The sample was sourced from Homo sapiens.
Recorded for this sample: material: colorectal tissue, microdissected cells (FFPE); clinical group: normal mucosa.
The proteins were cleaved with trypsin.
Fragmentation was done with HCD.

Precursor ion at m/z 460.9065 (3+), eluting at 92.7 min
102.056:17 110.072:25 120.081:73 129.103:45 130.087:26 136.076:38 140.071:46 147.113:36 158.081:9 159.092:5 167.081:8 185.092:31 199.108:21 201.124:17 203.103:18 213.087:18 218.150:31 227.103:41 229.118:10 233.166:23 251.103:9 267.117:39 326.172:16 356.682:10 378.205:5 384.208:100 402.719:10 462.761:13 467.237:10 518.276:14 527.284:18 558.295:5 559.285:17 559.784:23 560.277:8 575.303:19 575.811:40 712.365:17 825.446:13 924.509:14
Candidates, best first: {"ETPEVLHLDEAK": 0.99}
Chemical formula: C60H97N15O22 | Calculated monoisotopic mass: 1379.6933 Da | Precursor error: +3.2 ppm | Intensity explained: 54% | Backbone bonds with an ion: 8 of 11 | Protein match: Organic solute transporter subunit beta (SLC51B, Q86UW2) | Protein positions: 73-84 | Measured neutral mass: 1379.698 Da
Assigned peaks:
102.056 17 a1
110.072 25 H immonium
120.081 73 n/a
129.103 45 y1-H2O
130.087 26 y1-NH3
136.076 38 n/a
140.071 46 n/a
147.113 36 y1
158.081 9 n/a
159.092 5 n/a
167.081 8 n/a
185.092 31 n/a
199.108 21 n/a
201.124 17 y2-NH3
203.103 18 a2
213.087 18 b2-H2O
218.150 31 y2
227.103 41 n/a
229.118 10 n/a
233.166 23 n/a
251.103 9 n/a
267.117 39 n/a
326.172 16 internal PEV
356.682 10 y6^2
378.205 5 n/a
384.208 100 y10^3
402.719 10 n/a
462.761 13 y8^2
467.237 10 n/a
518.276 14 y9-H2O^2
527.284 18 y9^2
558.295 5 n/a
559.285 17 n/a
559.784 23 n/a
560.277 8 n/a
575.303 19 y5
575.811 40 y10^2
712.365 17 y6
825.446 13 y7
924.509 14 y8